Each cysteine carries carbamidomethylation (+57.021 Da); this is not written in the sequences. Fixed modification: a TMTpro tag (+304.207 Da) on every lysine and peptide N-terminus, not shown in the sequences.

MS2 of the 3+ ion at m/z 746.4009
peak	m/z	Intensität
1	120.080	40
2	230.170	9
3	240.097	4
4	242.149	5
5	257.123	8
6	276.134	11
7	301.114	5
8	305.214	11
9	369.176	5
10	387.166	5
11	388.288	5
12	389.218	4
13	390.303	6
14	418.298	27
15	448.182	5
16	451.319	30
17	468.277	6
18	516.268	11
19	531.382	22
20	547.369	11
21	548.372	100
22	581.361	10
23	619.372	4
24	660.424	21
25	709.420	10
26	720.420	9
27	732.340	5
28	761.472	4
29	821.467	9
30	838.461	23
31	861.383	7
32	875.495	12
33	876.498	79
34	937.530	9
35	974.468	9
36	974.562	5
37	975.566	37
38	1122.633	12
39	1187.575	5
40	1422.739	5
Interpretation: YLQEVINVLETDGHFR (prob. 0.99)
Modified residues: only the fixed ones
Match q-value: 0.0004
From protein: Nucleobindin-1 (Nucb1, Q02819)
Location: 53-68
Assigned peaks: 120.080: F immonium; 838.461: b4; 305.214: cleaved tag; 516.268: y4; 709.420: b3; 581.361: b2; 937.530: b5; 974.468: y8; 861.383: y7; 468.277: b1; 1187.575: y10; 732.340: y6

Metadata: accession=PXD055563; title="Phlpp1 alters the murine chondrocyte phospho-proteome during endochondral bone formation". Sample origin: Mus musculus. Experimental condition: material: chondrocytes; extract: total protein (unenriched); fraction: 08. Enzyme: trypsin. The mass spectrometer was Orbitrap Fusion Lumos.